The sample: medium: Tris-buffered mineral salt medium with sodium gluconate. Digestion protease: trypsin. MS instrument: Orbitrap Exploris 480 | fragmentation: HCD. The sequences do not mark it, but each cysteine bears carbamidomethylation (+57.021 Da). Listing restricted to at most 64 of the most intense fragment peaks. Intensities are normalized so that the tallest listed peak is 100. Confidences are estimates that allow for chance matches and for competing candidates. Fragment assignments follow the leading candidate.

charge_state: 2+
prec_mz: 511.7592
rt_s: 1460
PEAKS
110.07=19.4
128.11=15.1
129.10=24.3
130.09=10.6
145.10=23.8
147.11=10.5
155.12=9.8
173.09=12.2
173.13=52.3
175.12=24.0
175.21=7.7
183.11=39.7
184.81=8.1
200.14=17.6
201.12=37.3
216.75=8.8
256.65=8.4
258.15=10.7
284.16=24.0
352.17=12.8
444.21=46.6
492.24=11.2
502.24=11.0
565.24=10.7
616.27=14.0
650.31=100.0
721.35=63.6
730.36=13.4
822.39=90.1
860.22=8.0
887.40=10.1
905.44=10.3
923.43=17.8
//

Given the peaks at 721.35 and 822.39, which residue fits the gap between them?
The residue mass of threonine (T) is 101.05, which matches the gap of 101.04.

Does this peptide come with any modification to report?
Negative.

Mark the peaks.
- int(TA-CO), 145.10
- int(TA), 173.09
- a2, 173.13
- y1, 175.12
- b2-H2O, 183.11
- b2, 201.12
- b3-H2O, 284.16
- y7-H2O 2+, 352.17
- y4, 492.24
- y6, 650.31
- y7, 721.35
- y8, 822.39
- y9-H2O, 905.44
- y9, 923.43

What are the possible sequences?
{"VTTAGTTSER": 0.99}